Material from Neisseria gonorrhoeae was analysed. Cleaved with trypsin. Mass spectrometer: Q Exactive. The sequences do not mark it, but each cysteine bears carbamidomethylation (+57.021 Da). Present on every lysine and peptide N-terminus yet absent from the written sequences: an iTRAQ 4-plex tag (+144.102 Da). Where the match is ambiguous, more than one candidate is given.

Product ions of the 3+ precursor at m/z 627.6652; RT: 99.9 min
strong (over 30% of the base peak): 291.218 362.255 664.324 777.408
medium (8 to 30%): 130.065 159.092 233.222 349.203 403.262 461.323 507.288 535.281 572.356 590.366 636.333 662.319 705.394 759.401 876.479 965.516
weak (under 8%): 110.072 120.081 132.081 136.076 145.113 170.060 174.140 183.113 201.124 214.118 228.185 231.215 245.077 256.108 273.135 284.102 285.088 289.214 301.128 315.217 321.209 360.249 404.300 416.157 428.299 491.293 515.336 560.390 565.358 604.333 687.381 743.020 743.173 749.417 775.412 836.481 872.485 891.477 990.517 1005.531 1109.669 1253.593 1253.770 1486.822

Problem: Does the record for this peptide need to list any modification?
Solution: No reportable modification.

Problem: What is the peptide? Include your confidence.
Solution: GFWEIVNWDEVAK (prob. 0.99)

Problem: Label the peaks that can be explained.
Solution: 120.08: immonium F, 159.09: immonium W, 174.14: a1, 214.12: int VN, 245.08: int DE, 291.22: y1, 321.21: a2, 349.20: b2, 362.26: y2, 416.16: int NWD, 461.32: y3, 507.29: a3, 535.28: b3, 572.36: y4-H2O, 590.37: y4, 636.33: a4, 664.32: b4, 687.38: y5-H2O, 705.39: y5, 749.42: a5, 759.40: b5-H2O, 777.41: b5, 876.48: b6, 891.48: y6, 990.52: b7, 1005.53: y7

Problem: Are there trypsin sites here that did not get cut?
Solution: No.

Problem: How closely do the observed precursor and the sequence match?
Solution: The expected m/z is 627.6643, making the error +1.4 ppm.

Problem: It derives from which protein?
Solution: Superoxide dismutase (Q9F4F5), residues 177 to 189 (other genes whose proteins hold it: 3).

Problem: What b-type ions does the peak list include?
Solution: b2, b3, b4, b5, b6 and b7.